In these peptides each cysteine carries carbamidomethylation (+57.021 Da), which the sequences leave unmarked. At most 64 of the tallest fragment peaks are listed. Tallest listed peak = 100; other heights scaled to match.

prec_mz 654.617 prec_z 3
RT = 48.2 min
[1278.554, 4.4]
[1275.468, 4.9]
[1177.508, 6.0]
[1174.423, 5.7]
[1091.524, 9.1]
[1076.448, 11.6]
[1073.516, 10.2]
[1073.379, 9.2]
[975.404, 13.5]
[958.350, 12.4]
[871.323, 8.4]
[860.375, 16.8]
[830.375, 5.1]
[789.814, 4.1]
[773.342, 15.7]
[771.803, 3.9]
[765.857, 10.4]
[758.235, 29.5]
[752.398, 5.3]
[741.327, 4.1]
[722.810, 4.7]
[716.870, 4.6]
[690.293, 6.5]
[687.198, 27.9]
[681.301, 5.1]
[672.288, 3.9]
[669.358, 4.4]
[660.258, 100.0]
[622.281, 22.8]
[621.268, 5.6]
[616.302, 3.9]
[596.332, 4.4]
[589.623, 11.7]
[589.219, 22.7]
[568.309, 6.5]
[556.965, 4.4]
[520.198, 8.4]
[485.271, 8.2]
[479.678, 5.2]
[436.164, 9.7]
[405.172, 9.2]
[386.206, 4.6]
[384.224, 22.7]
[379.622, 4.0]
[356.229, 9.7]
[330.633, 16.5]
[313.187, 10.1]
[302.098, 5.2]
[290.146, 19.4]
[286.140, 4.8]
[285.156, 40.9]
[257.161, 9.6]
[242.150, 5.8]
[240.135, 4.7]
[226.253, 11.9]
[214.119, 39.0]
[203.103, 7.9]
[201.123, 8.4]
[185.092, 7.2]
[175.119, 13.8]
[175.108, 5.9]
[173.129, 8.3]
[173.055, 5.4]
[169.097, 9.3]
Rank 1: AAAAVTTTTTDSLAS[Phospho]DDDR, 99%
Mods: phosphorylation on S15
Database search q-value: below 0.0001
Measured neutral mass: 1960.829 Da
Residues whose order the peaks leave open: none
Annotated peaks: 660.258 (y6-H3PO4); 285.156 (b4); 214.119 (b3); 758.235 (y6); 687.198 (y5); 384.224 (b5); 589.219 (y5-H3PO4); 290.146 (y2); 860.375 (y8-H3PO4); 330.633 (y6-H3PO4^2); 773.342 (y7-H3PO4); 175.119 (y1); 975.404 (y9-H3PO4); 958.350 (y8); 1076.448 (y10-H3PO4); 1073.516 (b12-H2O); 313.187 (internal AAAV); 436.164 (y7^2); 356.229 (a5); 257.161 (a4); 1073.379 (y9); 405.172 (y3); 1091.524 (b12); 201.123 (internal VT); 871.323 (y7); 520.198 (y4); 173.129 (internal VT-CO); 485.271 (b6); 203.103 (internal TT); 185.092 (internal TT-H2O); 568.309 (b7-H2O); 690.293 (y13-H3PO4^2); 1177.508 (y11-H3PO4); 175.108 (internal TT-CO); 242.150 (internal AAV); 1174.423 (y10); 479.678 (y8^2); 1275.468 (y11); 669.358 (b8-H2O); 1278.554 (y12-H3PO4); 789.814 (y14^2); 379.622 (y6^2)

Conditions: The sample under study is from Arabidopsis thaliana. Recorded for this sample: strain: Col-0; genotype: wild type; material: shoot; treatment: abscisic acid (ABA); dose: 50 µM; time: 90 min; extract: phosphopeptide enrichment (HAMMOC). The enzyme used for digestion was trypsin. Tandem mass spectra were obtained on Q Exactive by means of HCD fragmentation.